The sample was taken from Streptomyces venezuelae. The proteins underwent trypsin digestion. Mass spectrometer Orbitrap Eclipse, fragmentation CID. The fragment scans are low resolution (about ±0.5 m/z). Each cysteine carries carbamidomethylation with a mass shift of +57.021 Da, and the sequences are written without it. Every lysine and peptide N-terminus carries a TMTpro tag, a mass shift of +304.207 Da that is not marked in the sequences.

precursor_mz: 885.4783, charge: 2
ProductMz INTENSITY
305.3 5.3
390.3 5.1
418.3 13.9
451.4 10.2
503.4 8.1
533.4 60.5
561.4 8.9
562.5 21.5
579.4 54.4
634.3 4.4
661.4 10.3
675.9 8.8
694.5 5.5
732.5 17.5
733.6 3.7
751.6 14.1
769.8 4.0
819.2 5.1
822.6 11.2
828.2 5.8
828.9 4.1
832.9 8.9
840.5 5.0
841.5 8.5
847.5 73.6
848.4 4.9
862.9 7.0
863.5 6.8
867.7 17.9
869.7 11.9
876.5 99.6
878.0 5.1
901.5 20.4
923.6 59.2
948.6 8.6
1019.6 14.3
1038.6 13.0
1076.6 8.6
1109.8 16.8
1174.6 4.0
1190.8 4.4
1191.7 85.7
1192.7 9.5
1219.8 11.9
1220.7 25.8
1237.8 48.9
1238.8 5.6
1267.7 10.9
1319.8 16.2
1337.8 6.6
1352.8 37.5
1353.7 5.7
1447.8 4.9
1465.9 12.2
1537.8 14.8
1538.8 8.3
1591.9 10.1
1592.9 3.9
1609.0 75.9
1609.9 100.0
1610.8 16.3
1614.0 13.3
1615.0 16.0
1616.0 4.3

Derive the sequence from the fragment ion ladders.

Since the precursor at m/z 885.4783 has charge 2+, its neutral mass is 1768.942 Da.

For the y series, read from the C-terminus and start from water plus a proton (19.018):
y1 451.4: +432.4 = K(+304.21)
y2 579.4: +128.0 = Q
y3 694.5: +115.1 = D
y4 751.6: +57.1 = G
y5 822.6: +71.0 = A
y6 923.6: +101.0 = T
y7 1038.6: +115.0 = D
y8 1109.8: +71.2 = A
y9 1237.8: +128.0 = Q
y10 1352.8: +115.0 = D
Step from the final y ion to the whole peptide (MH+): 417.1 = L/I with the terminal +304.21

b series, reading in from the N-terminus, initial value a proton (1.007):
b1 418.3: +417.3 = L/I with the terminal +304.21
b2 533.4: +115.1 = D
b3 661.4: +128.0 = Q
b4 732.5: +71.1 = A
b5 847.5: +115.0 = D
b6 948.6: +101.1 = T
b7 1019.6: +71.0 = A
b8 1076.6: +57.0 = G
b9 1191.7: +115.1 = D
b10 1319.8: +128.1 = Q
Between the last b ion and the whole peptide (MH+ - H2O): 432.1 = K(+304.21)

The spectrum matches IDQADTAGDQK, whose calculated mass is 1768.945 Da. The ladders do not distinguish L from I.

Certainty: 0.99
Interpreted peaks: y1 +K (451.4) | y2 +Q (579.4) | y3 +D (694.5) | y4 +G (751.6) | y5 +A (822.6) | y6 +T (923.6) | y7 +D (1038.6) | y8 +A (1109.8) | y9 +Q (1237.8) | y10 +D (1352.8) | b1 +I (418.3) | b2 +D (533.4) | b3 +Q (661.4) | b4 +A (732.5) | b5 +D (847.5) | b6 +T (948.6) | b7 +A (1019.6) | b8 +G (1076.6) | b9 +D (1191.7) | b10 +Q (1319.8) | y2-18 (561.4) | y2-17 (562.5) | y9-18 (1219.8) | y9-17 (1220.7) | b9-17 (1174.6) | a1 (390.3) | precursor-18(2+) (876.5) | b5 M+1 (848.4) | b9 M+1 (1192.7) | y9 M+1 (1238.8) | y10 M+1 (1353.7)